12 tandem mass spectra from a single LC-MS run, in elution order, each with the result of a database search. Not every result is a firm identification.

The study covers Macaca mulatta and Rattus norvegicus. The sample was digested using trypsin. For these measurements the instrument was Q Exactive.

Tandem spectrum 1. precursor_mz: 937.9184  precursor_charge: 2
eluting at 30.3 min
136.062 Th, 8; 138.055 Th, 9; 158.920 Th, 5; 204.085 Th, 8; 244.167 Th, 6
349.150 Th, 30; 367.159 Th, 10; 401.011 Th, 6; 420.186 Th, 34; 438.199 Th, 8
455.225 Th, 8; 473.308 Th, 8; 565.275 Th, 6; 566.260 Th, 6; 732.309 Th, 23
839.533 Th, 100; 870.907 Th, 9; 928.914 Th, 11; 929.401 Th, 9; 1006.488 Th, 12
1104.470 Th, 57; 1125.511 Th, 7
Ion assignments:
- y10, 1104.470
- y6, 732.309
- y10-H3PO4, 1006.488
- precursor-H2O 2+, 928.914
- b4-NH3, 367.159
- precursor-NH3 2+, 929.401
- b5, 455.225
- b5-NH3, 438.199
- b12-H2O, 1125.511
- b6-NH3, 566.260
- y2, 244.167
- b6-H2O, 565.275
Assignment: QPASAQSTPSTSPHSS(+79.97)PK, tentative; QPASAQSTPSTSPHS(+79.97)SPK, doubtful
The peaks do not settle the modification site.

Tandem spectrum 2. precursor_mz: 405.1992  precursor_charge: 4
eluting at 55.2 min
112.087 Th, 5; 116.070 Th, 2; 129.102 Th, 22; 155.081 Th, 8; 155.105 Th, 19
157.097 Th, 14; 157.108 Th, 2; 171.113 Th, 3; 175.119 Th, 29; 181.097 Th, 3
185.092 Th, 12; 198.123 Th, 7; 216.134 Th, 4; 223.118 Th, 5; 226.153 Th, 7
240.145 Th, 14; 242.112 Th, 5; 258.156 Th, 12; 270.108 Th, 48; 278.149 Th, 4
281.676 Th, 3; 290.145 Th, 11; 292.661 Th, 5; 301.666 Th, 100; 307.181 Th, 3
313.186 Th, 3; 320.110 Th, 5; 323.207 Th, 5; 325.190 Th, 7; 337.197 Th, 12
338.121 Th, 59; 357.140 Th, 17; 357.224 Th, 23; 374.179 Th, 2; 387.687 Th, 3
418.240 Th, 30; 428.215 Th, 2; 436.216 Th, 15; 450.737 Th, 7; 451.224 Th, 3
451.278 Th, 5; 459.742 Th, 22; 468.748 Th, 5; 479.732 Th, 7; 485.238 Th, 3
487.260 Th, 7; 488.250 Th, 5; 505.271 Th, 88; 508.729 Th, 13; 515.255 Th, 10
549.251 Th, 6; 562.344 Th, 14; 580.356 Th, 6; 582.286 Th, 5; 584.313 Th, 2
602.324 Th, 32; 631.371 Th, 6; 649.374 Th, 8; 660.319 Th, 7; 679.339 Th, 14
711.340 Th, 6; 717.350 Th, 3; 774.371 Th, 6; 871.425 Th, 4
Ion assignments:
- y1, 175.119
- a2, 157.097
- b2, 185.092
- y2, 290.145
- y6, 660.319
- imm(R-NH3), 112.087
- y5-H2O 2+, 278.149
- b9, 871.425
- y14 2+, 717.350
- y1-H2O, 157.108
- y7 2+, 374.179
Assignment: SPSVQIDSGSSVPSDR, fairly confident

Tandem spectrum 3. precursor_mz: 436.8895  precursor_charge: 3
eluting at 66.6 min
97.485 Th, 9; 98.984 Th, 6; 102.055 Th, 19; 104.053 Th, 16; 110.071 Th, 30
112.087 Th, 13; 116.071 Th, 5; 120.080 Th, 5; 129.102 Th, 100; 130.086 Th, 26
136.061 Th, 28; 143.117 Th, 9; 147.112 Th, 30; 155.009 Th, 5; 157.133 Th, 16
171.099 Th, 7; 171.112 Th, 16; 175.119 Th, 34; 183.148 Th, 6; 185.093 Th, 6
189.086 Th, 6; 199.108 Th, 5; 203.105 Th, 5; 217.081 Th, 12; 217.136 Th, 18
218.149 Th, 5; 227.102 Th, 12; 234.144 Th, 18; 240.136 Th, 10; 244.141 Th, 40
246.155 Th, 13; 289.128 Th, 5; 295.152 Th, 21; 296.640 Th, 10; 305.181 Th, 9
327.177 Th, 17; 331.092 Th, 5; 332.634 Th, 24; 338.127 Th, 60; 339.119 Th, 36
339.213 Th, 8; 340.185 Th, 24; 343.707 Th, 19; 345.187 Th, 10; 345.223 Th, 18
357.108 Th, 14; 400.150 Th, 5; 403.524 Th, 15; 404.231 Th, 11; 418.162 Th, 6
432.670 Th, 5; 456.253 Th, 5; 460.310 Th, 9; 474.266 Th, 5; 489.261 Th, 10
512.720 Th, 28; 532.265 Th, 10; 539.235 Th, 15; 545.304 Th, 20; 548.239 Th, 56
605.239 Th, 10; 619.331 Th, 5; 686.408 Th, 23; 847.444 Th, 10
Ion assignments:
- y1-H2O, 129.102
- b2, 244.141
- y1, 147.112
- y1-NH3, 130.086
- internal PEL, 340.185
- y6, 686.408
- imm(E), 102.055
- y6 2+, 343.707
- y2, 234.144
- b3-H2O, 327.177
- imm(R-NH3), 112.087
- precursor-H3PO4 3+, 404.231
- b5-H2O, 605.239
- b3, 345.187
- y4, 460.310
Assignment: RSTPT(+79.97)PELISK, leaning; RST(+79.97)PTPELISK, doubtful
The peaks do not settle the modification site.

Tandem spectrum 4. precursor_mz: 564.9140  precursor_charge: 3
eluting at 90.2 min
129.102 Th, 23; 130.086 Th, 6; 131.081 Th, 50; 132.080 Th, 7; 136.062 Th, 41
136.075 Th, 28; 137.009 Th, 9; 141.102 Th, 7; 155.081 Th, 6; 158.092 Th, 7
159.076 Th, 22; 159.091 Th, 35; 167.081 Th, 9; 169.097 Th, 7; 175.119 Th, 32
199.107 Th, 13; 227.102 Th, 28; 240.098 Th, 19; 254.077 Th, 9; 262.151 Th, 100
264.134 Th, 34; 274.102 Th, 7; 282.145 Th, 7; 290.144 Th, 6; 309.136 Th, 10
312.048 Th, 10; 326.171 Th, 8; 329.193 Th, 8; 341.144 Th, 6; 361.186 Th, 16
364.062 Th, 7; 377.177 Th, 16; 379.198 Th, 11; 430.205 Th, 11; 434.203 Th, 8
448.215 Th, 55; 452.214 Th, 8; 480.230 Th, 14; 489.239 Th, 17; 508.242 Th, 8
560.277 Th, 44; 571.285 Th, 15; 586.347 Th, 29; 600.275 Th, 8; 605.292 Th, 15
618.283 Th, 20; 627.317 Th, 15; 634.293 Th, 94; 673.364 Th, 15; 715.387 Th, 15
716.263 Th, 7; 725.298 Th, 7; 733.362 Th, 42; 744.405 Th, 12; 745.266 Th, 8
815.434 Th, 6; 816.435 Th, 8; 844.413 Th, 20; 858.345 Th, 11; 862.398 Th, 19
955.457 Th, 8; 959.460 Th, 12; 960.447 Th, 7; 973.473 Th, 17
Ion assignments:
- y2, 262.151
- y5, 634.293
- y4, 448.215
- y6, 733.362
- imm(W), 159.091
- internal PPS-H2O, 264.134
- y1, 175.119
- y7, 862.398
- y3, 377.177
- internal PPPSPE, 605.292
- y8 2+, 480.230
- y8, 959.460
- y4-H2O, 430.205
- internal PPPS, 379.198
- y5-NH3 2+, 309.136
- internal PPSPE, 508.242
- internal PEV, 326.171
- b5-H3PO4, 452.214
- y1-NH3, 158.092
- b7-H2O, 716.263
- internal PPS, 282.145
- internal ADS, 274.102
Assignment: STS(+79.97)PPPSPEVWADSR, tentative; S(+79.97)TSPPPSPEVWADSR, doubtful; ST(+79.97)SPPPSPEVWADSR, doubtful; STSPPPS(+79.97)PEVWADSR, doubtful
The peaks do not settle the modification site.

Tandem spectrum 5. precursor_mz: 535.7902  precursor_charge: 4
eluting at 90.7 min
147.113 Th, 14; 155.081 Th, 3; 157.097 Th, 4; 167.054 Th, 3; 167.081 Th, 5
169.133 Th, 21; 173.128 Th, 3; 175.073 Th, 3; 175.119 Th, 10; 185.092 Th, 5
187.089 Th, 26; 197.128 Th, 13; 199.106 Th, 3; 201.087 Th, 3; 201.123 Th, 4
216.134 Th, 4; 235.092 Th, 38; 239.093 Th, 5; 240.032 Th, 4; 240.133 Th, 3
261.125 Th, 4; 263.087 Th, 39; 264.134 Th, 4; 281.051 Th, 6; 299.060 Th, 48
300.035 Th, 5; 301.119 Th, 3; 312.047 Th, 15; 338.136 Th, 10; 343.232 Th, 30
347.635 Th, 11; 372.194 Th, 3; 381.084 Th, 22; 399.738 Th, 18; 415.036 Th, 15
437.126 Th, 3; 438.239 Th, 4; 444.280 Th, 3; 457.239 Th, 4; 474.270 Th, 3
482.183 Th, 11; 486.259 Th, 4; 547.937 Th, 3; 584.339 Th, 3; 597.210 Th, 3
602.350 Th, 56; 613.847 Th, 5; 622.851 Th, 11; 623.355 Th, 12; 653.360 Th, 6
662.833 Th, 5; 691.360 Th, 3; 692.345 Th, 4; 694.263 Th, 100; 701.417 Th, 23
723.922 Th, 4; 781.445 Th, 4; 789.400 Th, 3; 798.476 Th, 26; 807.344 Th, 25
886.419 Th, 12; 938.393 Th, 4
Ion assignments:
- y6, 602.350
- y3, 343.232
- y8, 798.476
- y7, 701.417
- y8 2+, 399.738
- y1, 147.113
- b13-H3PO4 2+ iso1, 623.355
- b13-H3PO4 2+, 622.851
- b7, 653.360
- b13-H2O 2+, 662.833
- b3 2+, 157.097
- b5, 457.239
- b2, 216.134
- y4, 444.280
- b10-H3PO4 2+, 474.270
- b16-H2O 2+, 789.400
- y6-H2O, 584.339
- b2-NH3, 199.106
Assignment: KSPSGPVKS(+79.97)PPLSPVGTTPVK, fairly confident; KSPSGPVKSPPLS(+79.97)PVGTTPVK, doubtful
The peaks do not settle the modification site.

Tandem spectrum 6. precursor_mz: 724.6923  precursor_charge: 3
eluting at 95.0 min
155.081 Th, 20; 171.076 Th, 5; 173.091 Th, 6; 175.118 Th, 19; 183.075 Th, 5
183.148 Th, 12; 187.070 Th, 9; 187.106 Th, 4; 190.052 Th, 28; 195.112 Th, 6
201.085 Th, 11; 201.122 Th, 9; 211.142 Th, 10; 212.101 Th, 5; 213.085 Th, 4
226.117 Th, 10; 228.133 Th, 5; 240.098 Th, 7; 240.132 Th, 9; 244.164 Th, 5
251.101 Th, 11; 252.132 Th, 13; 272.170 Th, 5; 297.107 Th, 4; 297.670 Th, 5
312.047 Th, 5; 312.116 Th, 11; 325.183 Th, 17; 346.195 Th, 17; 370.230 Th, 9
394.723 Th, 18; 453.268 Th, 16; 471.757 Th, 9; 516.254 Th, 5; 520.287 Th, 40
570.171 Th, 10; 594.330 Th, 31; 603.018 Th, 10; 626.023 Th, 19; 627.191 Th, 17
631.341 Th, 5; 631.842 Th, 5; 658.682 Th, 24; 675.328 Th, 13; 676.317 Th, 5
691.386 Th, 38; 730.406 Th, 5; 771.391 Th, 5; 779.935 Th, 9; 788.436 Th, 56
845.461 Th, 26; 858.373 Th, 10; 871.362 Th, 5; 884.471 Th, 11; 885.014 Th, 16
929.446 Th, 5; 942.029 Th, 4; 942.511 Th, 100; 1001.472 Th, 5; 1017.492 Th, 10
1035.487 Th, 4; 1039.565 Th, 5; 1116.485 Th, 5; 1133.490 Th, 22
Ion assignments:
- y10, 942.511
- y8, 788.436
- y11 2+, 520.287
- y7, 691.386
- y6, 594.330
- y9, 845.461
- b11, 1133.490
- internal GP, 155.081
- y1, 175.118
- y8 2+, 394.723
- b3, 325.183
- y7 2+, 346.195
- internal GPP, 252.132
- a2, 183.148
- internal AE, 201.085
- b2, 211.142
- b8-H2O, 858.373
- internal GPA, 226.117
- y10 2+, 471.757
- internal LS, 201.122
- internal EG, 187.070
- internal AE-CO, 173.091
- internal PP, 195.112
- internal AE-H2O, 183.075
- internal PN, 212.101
- internal NL, 228.133
- y6 2+, 297.670
- y2, 272.170
- y11, 1039.565
- b11-H3PO4, 1035.487
Assignment: LPNLSS(+79.97)PSAEGPPGPPPGPAPR, leaning; LPNLS(+79.97)SPSAEGPPGPPPGPAPR, doubtful; LPNLSSPS(+79.97)AEGPPGPPPGPAPR, doubtful
The peaks do not settle the modification site.

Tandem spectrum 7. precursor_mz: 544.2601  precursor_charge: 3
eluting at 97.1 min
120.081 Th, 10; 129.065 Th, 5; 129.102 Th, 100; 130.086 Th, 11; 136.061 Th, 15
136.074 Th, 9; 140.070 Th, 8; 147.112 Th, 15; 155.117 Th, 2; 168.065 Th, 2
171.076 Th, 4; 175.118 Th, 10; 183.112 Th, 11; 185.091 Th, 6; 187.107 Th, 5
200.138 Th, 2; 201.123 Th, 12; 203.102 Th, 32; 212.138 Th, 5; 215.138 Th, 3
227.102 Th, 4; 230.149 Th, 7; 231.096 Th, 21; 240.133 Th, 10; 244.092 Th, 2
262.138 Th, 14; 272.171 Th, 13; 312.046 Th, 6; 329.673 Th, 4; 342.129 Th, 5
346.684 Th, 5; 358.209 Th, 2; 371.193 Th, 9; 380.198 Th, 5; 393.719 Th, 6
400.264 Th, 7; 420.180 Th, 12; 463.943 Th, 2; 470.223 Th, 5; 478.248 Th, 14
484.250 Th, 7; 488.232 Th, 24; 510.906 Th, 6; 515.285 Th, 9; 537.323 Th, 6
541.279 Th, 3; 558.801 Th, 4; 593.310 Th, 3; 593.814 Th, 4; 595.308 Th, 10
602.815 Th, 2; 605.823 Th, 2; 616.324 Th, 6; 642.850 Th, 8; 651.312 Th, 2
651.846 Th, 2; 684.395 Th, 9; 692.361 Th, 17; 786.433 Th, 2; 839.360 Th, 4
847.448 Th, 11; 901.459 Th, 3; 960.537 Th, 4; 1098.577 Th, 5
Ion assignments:
- a2, 203.102
- b2, 231.096
- y2, 272.171
- y6, 847.448
- imm(F), 120.081
- y1, 175.118
- y8-H3PO4 2+, 515.285
- imm(Y), 136.074
- y5, 684.395
- y3, 400.264
- y4, 537.323
- y7, 960.537
- y9-H3PO4 2+, 558.801
- y11-H3PO4 2+, 651.846
Assignment: TEVSSS(+79.97)IYFHKPR, fairly confident; TEVSS(+79.97)SIYFHKPR, doubtful
The peaks do not settle the modification site.

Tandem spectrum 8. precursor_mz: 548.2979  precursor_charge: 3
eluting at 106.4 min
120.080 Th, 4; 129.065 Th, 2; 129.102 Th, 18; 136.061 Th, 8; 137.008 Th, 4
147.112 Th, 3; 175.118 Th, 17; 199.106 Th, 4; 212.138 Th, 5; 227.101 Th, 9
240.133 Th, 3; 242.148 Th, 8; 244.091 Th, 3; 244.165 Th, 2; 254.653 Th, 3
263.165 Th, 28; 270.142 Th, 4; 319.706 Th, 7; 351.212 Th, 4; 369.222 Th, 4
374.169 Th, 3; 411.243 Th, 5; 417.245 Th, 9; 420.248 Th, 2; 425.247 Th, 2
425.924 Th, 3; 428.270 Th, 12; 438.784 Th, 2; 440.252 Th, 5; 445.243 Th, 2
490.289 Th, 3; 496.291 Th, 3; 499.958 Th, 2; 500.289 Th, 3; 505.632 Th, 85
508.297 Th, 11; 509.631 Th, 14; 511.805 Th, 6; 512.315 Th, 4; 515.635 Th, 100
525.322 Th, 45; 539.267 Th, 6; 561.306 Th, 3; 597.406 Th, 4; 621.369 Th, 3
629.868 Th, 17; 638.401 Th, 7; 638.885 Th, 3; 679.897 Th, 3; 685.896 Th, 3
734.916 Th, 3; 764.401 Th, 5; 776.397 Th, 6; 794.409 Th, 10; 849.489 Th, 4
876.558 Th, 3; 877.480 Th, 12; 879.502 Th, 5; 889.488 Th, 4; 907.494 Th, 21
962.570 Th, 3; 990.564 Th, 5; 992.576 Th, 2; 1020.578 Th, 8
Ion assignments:
- precursor-H3PO4 3+, 515.635
- y4, 525.322
- y4 2+, 263.165
- b9-H3PO4, 907.494
- y1, 175.118
- y11-NH3 2+, 629.868
- y3, 428.270
- y4-NH3, 508.297
- b8-H3PO4, 794.409
- b10-H3PO4, 1020.578
- y5 2+, 319.706
- y5, 638.401
- y9 2+, 511.805
- y3-NH3, 411.243
- b3-H3PO4, 270.142
- internal PRP, 351.212
- y4-NH3 2+, 254.653
- b13-H3PO4 2+, 685.896
- y11 3+, 425.924
Assignment: S(+79.97)SLPRPSSILPPRR, leaning; SS(+79.97)LPRPSSILPPRR, doubtful
The peaks do not settle the modification site.

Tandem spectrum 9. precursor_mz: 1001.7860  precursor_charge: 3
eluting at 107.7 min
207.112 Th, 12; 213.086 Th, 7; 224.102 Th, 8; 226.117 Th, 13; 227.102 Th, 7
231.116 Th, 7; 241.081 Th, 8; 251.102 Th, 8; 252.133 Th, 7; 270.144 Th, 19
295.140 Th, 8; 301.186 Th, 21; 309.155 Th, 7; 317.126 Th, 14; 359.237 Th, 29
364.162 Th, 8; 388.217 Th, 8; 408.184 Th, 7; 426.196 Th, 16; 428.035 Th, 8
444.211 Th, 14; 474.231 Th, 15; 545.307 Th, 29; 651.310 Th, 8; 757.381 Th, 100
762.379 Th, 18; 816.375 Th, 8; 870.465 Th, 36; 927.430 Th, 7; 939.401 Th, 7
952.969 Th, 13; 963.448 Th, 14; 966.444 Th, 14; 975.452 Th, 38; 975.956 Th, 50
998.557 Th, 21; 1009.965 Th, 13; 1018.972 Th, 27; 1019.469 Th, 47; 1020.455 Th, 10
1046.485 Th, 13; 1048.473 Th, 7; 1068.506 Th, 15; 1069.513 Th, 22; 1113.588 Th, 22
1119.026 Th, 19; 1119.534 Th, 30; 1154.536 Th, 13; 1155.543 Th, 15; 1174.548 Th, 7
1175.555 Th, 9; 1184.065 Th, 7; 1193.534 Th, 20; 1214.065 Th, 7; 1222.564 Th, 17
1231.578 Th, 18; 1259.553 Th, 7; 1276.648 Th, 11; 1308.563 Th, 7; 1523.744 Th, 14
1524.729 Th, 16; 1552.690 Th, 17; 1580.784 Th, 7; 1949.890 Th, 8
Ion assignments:
- y7, 757.381
- y18 2+ iso1, 975.956
- y19 2+ iso1, 1019.469
- y18 2+, 975.452
- y8, 870.465
- y21 2+ iso1, 1119.534
- y5, 545.307
- y3, 359.237
- y19 2+, 1018.972
- y10, 1113.588
- y9, 998.557
- y21 2+, 1119.026
- b3-H2O, 270.144
- y24 2+, 1231.578
- y24-H2O 2+, 1222.564
- y20 2+, 1068.506
- b5-H3PO4, 444.211
- y18-H2O 2+, 966.444
- y19-H2O 2+, 1009.965
- internal PGA, 226.117
- y22 2+, 1154.536
- y11, 1276.648
- y18, 1949.890
- y23-NH3 2+, 1174.548
- internal PD, 213.086
Assignment: LSSSS(+79.97)PGATVSPSSSDAEYDKLPDADLAR, tentative; LS(+79.97)SSSPGATVSPSSSDAEYDKLPDADLAR, doubtful; LSS(+79.97)SSPGATVSPSSSDAEYDKLPDADLAR, doubtful; LSSS(+79.97)SPGATVSPSSSDAEYDKLPDADLAR, doubtful
The peaks do not settle the modification site.

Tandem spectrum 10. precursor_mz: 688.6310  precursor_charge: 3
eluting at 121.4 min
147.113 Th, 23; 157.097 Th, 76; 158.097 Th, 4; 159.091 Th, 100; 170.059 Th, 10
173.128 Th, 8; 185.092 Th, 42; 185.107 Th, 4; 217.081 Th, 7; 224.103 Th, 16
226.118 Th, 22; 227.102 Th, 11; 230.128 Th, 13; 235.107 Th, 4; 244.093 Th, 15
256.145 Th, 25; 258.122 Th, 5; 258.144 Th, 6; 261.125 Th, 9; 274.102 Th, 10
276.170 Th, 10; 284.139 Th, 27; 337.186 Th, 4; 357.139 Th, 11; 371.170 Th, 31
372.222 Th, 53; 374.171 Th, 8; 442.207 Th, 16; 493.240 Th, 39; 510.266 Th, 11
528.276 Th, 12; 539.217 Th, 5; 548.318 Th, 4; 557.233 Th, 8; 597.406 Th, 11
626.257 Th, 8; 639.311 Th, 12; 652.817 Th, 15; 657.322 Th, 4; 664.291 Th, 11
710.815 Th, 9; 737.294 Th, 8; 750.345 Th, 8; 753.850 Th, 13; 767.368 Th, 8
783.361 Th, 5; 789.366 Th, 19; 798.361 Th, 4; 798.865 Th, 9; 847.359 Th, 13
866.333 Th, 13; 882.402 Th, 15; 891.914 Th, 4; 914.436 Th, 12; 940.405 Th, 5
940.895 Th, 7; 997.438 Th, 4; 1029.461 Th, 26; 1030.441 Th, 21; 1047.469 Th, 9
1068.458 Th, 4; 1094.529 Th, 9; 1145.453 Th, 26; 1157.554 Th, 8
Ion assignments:
- imm(W), 159.091
- a2, 157.097
- y3, 372.222
- b2, 185.092
- b3, 371.170
- internal PW, 284.139
- y9, 1145.453
- internal PW-CO, 256.145
- y1, 147.113
- internal PQ, 226.118
- y8, 1030.441
- b4, 442.207
- y14 2+, 847.359
- y7-NH3, 866.333
- internal WA-CO, 230.128
- y5-H3PO4, 528.276
- internal FK, 276.170
- internal ASD, 274.102
- y9-H3PO4, 1047.469
- y11 2+, 710.815
- internal PWASD, 557.233
- y5, 626.257
- y6-H2O, 737.294
- internal ES, 217.081
- y2-NH3, 258.144
- y15 2+, 940.405
- internal WA, 258.122
- y4, 539.217
- y6-H3PO4, 657.322
- y14-H3PO4 2+, 798.361
Assignment: SPWASDFKDFQESS(+79.97)PQK, fairly confident; SPWASDFKDFQES(+79.97)SPQK, doubtful
The peaks do not settle the modification site.

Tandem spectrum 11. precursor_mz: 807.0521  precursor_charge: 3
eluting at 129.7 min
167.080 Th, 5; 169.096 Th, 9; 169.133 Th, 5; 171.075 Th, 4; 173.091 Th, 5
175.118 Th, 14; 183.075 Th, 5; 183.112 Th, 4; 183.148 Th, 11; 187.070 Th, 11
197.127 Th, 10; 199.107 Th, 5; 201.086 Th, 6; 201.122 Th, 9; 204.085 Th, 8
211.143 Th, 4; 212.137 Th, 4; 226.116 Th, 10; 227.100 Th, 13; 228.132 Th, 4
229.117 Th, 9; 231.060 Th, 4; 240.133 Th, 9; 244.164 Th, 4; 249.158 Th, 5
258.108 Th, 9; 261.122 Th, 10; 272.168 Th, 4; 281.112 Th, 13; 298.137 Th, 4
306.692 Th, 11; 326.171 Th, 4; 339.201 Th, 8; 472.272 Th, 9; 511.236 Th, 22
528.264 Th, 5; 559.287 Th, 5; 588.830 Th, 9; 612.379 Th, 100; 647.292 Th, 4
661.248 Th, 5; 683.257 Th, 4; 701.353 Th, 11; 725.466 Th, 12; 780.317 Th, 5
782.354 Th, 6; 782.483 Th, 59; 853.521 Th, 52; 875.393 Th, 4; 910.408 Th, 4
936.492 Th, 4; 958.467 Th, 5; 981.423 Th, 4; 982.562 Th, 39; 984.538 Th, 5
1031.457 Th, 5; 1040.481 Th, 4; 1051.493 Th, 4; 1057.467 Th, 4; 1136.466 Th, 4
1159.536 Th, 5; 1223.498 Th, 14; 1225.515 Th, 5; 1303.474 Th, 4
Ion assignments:
- y5, 612.379
- y7, 782.483
- y8, 853.521
- y9, 982.562
- b4-NH3, 511.236
- y1, 175.118
- y6, 725.466
- internal LP-CO, 183.148
- y5 2+, 306.692
- internal QE, 258.108
- internal VE-CO, 201.122
- internal VE, 229.117
- internal PLQ, 339.201
- b7-NH3, 782.354
- internal EA, 201.086
- internal EA-H2O, 183.075
- b4, 528.264
- b11-NH3 2+, 661.248
- internal EA-CO, 173.091
- b8-NH3, 910.408
- internal LP, 211.143
- internal QV, 228.132
Assignment: QGWRPSSQEDS(+79.97)VEAGLPLQVR, fairly confident

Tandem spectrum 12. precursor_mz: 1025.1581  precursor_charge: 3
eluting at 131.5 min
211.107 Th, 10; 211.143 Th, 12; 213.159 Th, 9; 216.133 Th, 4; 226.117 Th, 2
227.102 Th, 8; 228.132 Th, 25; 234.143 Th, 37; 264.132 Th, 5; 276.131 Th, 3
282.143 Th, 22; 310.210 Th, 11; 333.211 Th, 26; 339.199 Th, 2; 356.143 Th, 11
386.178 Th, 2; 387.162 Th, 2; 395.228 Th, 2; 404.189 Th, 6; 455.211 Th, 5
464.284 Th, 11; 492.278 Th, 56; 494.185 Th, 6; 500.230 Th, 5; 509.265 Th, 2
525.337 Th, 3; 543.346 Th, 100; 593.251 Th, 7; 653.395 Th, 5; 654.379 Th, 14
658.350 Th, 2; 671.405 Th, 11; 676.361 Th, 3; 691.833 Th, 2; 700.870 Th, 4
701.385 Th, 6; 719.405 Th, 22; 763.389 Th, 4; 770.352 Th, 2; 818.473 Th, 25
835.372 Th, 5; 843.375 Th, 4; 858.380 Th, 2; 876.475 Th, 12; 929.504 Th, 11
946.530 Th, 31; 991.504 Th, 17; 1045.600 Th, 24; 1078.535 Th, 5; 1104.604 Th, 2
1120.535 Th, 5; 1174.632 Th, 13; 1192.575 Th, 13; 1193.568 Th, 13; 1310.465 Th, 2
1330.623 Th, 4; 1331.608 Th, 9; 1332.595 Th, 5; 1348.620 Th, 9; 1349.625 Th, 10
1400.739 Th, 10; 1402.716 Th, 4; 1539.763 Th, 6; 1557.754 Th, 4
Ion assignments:
- y5, 543.346
- internal PPSPL, 492.278
- y2, 234.143
- y8, 946.530
- y3, 333.211
- b2, 228.132
- y7, 818.473
- y9, 1045.600
- internal PPS, 282.143
- b7, 719.405
- y6-NH3, 654.379
- y10, 1174.632
- internal PL, 211.143
- y8-NH3, 929.504
- y6, 671.405
- internal PEE, 356.143
- internal PIV, 310.210
- b2-NH3, 211.107
- y12, 1400.739
- internal IV, 213.159
- internal PE, 227.102
- internal QFQ, 404.189
- internal PEEV, 455.211
- y6-H2O, 653.395
- internal PPS-H2O, 264.132
- internal PSSID, 500.230
- y12 2+, 700.870
- y2-H2O, 216.133
- internal QF, 276.131
- y5-H2O, 525.337
- internal QP, 226.117
- internal PSPL, 395.228
- internal QPI, 339.199
- b5, 509.265
Assignment: VQPPSPLPSSIDSNSS(+79.97)PEEVQFQPIVSK, tentative; VQPPSPLPSSIDSNS(+79.97)SPEEVQFQPIVSK, doubtful; VQPPSPLPSSIDS(+79.97)NSSPEEVQFQPIVSK, doubtful; VQPPSPLPSS(+79.97)IDSNSSPEEVQFQPIVSK, doubtful
The peaks do not settle the modification site.